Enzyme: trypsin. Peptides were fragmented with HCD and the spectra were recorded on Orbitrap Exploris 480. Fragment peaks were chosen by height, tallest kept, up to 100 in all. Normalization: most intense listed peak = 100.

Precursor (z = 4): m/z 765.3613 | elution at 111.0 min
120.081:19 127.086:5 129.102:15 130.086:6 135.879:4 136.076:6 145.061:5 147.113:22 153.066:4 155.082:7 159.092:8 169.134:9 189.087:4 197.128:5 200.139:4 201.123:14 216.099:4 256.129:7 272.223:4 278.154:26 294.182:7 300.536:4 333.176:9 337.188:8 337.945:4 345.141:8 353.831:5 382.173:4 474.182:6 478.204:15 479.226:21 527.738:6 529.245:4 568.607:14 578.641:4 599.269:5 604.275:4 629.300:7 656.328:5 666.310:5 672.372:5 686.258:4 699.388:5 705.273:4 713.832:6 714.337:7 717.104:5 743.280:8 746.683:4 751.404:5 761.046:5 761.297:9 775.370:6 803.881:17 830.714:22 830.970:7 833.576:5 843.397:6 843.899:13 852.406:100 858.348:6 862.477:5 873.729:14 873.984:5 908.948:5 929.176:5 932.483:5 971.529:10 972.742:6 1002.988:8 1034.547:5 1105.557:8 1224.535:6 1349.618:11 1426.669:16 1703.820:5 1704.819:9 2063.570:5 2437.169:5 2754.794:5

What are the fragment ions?
147.113 is y1 | 278.154 is y2 | 1105.557 is y8 | 1349.618 is y10 | 775.370 is y12++ | 803.881 is y13++ | 1703.820 is y14 | 852.406 is y14++ | 568.607 is y14+++ | 908.948 is y15++ | 1002.988 is y17++ | 216.099 is b2 | 345.141 is b3 | 474.182 is b4 | 761.297 is b7 | 858.348 is b8 | 129.102 is y1-H2O | 130.086 is y1-NH3 | 666.310 is y10-H2O++ | 843.397 is y14-H2O++ | 843.899 is y14-NH3++ | 686.258 is b6-H2O | 743.280 is b7-H2O | 1224.535 is b12-H2O | 127.086 is GP-CO internal | 155.082 is GP internal | 169.134 is PV-CO internal | 189.087 is ST internal | 197.128 is PV internal | 201.123 is TV internal | 256.129 is PGT internal | 294.182 is PPV internal | 599.269 is PGTVED internal | 159.092 is W immonium | 1704.819 is y14 13C

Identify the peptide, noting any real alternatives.
TNEETEGPPVSTIPGTVEDWLREQDMK
P(correct): 0.99
Also possible: -

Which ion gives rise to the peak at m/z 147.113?
The peak at m/z 147.113 is the ion y1, which here means the last residue (K), charge 1+.

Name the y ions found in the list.
y1, y2, y8, y10, y12, y13, y14, y15 and y17.

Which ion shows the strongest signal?
Identity of m/z 852.406: y14++ - the last 14 residues (PGTVEDWLREQDMK), charge 2+.